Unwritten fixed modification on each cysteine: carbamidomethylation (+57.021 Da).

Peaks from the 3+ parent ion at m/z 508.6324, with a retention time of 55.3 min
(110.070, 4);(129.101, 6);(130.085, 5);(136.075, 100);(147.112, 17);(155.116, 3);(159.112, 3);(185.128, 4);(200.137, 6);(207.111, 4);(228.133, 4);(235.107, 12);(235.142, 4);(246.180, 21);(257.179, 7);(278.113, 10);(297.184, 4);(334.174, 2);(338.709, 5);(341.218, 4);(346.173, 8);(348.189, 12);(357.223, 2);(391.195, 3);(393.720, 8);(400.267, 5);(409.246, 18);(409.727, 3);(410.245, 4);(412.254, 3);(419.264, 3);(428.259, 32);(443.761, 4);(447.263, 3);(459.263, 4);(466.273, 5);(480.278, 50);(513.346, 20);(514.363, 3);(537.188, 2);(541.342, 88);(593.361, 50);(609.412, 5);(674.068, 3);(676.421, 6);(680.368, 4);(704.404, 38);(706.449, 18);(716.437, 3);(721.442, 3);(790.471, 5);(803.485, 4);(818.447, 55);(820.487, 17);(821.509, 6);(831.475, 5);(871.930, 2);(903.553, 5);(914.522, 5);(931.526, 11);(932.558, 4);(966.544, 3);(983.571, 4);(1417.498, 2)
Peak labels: [(147.112, "y1 +K"), (246.180, "y2 +V"), (409.246, "y3 +Y"), (480.278, "y4 +A"), (593.361, "y5 +L"), (297.184, "y5^2+"), (706.449, "y6 +L"), (820.487, "y7 +N"), (357.223, "b3 +SRL"), (428.259, "b4 +A"), (541.342, "b5 +L"), (704.404, "b6 +Y"), (818.447, "b7 +N"), (409.727, "b7^2+"), (931.526, "b8 +L"), (466.273, "b8^2+"), (129.101, "y1-18"), (130.085, "y1-17"), (410.245, "b4-18"), (400.267, "a4"), (513.346, "a5"), (185.128, "internal LA"), (200.137, "internal NL-28"), (207.111, "internal AY-28"), (228.133, "internal NL"), (235.107, "internal AY"), (278.113, "internal YN"), (334.174, "internal AYV"), (341.218, "internal NLL"), (348.189, "internal ALY"), (391.195, "internal LYN"), (412.254, "internal NLLA"), (136.075, "immonium Y")]
Best hit: SRLALYNLLAYVK
Certainty: 0.99
Elemental formula: C72H118N18O18
Theoretical neutral mass: 1522.8871 Da
Error: -7.7 ppm
Intensity explained: 83%
Protein match: Interferon-induced protein with tetratricopeptide repeats 5 (IFIT5, Q13325)
Species: Homo sapiens
Neutral mass: 1522.875 Da

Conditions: The biological material was derived from Homo sapiens. The protease here was trypsin. Ions fragmented via HCD.